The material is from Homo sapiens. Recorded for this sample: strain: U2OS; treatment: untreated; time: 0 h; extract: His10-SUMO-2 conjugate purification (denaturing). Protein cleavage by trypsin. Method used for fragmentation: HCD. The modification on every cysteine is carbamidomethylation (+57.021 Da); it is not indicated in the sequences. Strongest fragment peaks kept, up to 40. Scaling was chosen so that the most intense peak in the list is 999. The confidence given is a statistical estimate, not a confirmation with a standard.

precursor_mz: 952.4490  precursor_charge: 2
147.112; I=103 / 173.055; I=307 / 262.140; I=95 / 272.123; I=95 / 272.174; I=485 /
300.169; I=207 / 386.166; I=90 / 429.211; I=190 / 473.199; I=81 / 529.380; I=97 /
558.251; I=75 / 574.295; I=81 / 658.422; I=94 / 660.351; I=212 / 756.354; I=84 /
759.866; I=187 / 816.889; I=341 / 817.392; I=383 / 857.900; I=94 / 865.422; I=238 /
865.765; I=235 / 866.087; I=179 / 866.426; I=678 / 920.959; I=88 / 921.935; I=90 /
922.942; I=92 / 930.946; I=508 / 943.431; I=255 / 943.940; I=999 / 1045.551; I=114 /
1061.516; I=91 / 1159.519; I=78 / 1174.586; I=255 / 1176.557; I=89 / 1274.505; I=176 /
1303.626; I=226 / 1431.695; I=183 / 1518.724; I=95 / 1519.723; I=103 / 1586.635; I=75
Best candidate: [Carbamyl]-EVNSQEEEEEELLRK (confident)
Mods: carbamylation on the N-terminus; Elemental formula: C77H126N22O34; Error: +1.5 ppm; Protein's organism: Homo sapiens
Interpreted peaks:
- parent-NH3(2+), 943.940
- y(14)(2+), 866.426
- y(13)(2+) M+1, 817.392
- y(13)(2+), 816.889
- b(1), 173.055
- y(9), 1174.586
- parent-H2O(2+), 943.431
- y(10), 1303.626
- int(VNSQ), 429.211
- y(12)(2+), 759.866
- y(11), 1431.695
- y(8), 1045.551
- y(1), 147.112
- y(12) M+1, 1519.723
- y(4), 529.380
- y(12), 1518.724
- b(2), 272.123
- y(14)-NH3(2+), 857.900
- y(5), 658.422
- b(3), 386.166
- b(4), 473.199